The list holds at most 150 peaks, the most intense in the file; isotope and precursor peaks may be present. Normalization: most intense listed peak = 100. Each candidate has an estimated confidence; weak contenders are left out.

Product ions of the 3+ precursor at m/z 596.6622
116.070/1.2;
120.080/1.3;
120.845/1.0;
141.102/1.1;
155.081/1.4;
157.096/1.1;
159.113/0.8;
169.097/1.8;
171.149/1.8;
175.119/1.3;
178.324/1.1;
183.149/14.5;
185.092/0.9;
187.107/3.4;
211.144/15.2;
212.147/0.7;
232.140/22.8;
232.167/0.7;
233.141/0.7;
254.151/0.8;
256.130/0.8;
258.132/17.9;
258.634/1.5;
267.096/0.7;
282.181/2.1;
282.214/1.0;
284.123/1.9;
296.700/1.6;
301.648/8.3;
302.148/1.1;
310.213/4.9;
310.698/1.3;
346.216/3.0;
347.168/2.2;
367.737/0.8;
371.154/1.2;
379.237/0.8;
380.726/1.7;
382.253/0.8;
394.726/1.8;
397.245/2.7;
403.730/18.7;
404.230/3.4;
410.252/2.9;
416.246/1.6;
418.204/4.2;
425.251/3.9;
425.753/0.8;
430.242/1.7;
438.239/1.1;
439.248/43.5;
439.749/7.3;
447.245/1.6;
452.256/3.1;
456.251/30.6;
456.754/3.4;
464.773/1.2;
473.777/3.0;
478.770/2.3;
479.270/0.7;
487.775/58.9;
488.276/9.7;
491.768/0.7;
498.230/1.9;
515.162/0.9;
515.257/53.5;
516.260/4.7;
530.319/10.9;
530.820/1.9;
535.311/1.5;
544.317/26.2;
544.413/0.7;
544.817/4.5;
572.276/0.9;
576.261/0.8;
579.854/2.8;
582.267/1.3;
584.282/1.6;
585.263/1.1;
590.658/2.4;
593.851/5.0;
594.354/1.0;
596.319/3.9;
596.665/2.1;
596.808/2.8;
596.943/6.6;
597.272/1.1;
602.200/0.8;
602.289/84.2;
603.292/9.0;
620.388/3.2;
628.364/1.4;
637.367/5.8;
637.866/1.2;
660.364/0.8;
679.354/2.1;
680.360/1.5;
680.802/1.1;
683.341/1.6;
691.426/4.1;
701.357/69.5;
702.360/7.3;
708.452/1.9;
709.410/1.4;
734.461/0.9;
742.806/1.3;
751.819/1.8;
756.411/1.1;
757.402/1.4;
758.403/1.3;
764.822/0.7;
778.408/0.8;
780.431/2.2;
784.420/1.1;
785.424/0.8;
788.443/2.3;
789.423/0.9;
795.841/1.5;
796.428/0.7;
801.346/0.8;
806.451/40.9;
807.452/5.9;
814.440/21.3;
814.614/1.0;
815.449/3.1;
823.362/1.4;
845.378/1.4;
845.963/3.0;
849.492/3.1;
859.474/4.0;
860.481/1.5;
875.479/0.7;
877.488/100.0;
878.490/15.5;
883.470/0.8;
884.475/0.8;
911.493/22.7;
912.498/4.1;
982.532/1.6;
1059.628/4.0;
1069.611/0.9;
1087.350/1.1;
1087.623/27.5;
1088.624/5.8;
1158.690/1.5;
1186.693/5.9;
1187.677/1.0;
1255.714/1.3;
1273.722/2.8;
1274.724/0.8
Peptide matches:
  PGVRPIADAPLVSPADGR 0.99
PTMs: none
Formula: C78H130N24O24
Theoretical neutral mass: 1786.9690 Da
Explained intensity: 90%
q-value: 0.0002
Order taken from the database: P5-I6
Marked peaks: 877.488 (b9), 602.289 (y6), 701.357 (y7), 487.775 (b10++), 515.257 (y5), 439.248 (b9++), 806.451 (b8), 456.251 (y9++), 1087.623 (b11), 544.317 (b11++), 232.140 (y2), 911.493 (y9), 814.440 (y8), 403.730 (b8++), 258.132 (y5++), 878.490 (b9 isotope), 211.144 (int(PI)), 183.149 (int(PI-CO)), 488.276 (b10++ isotope), 603.292 (y6 isotope), 301.648 (y6++), 702.360 (y7 isotope), 439.749 (b9++ isotope), 807.452 (b8 isotope), 1186.693 (b12), 1088.624 (b11 isotope), 637.367 (b13++), 593.851 (b12++), 310.213 (int(PLV)), 516.260 (y5 isotope), 544.817 (b11++ isotope), 418.204 (y4), 691.426 (b7), 912.498 (y9 isotope), 1059.628 (a11), 859.474 (b9-H2O), 456.754 (y9++ isotope), 187.107 (int(VS)), 404.230 (b8++ isotope), 620.388 (b6), 849.492 (a9), 815.449 (y8 isotope), 845.963 (y17++), 346.216 (b7++), 410.252 (b4), 1273.722 (b13), 397.245 (int(PLVS)), 590.658 (parent-H2O+++), 478.770 (b10-H2O++), 788.443 (b8-H2O), 347.168 (y3), 282.181 (int(PIA)), 596.665 (parent+++), 498.230 (y5-NH3), 284.123 (int(DAP)), 394.726 (b8-H2O++), 169.097 (int(AP)), 430.242 (b9-H2O++), 447.245 (y9-H2O++), 982.532 (y10), 683.341 (y7-H2O), 584.282 (y6-H2O), 860.481 (b9-H2O isotope), 258.634 (y5++ isotope), 535.311 (b11-H2O++), 155.081 (b2), 628.364 (b13-H2O++), 1255.714 (b13-H2O), 175.119 (y1), 310.698 (b6++), 371.154 (int(SPAD)), 637.866 (b13++ isotope), 141.102 (int(AP-CO)), 585.263 (y6-NH3), 157.096 (int(GV)), 302.148 (y6++ isotope), 594.354 (b12++ isotope), 1069.611 (b11-H2O), 789.423 (b8-NH3), 185.092 (int(SP)), 159.113 (int(VS-CO)), 256.130 (int(SPA)), 254.151 (b3), 382.253 (a4), 1274.724 (b13 isotope), 233.141 (y2 isotope), 491.768 (y10++), 479.270 (b10-H2O++ isotope), 796.428 (y8-H2O), 212.147 (int(PI) isotope)

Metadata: Species listed for the study: Yarrowia lipolytica and Rhodotorula toruloides. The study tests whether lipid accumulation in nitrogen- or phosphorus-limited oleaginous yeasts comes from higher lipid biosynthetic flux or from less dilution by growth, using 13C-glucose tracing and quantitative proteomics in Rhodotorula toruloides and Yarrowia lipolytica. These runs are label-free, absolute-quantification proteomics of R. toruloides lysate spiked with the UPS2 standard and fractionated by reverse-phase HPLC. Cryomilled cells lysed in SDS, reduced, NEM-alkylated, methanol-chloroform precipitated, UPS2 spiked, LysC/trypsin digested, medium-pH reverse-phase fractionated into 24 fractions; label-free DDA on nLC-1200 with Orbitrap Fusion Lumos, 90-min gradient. Sample details: strain: IFO0880; material: cells; method: label-free data-dependent acquisition, Orbitrap Fusion Lumos. Enzymatic digestion was performed using trypsin. The spectra were recorded with HCD fragmentation.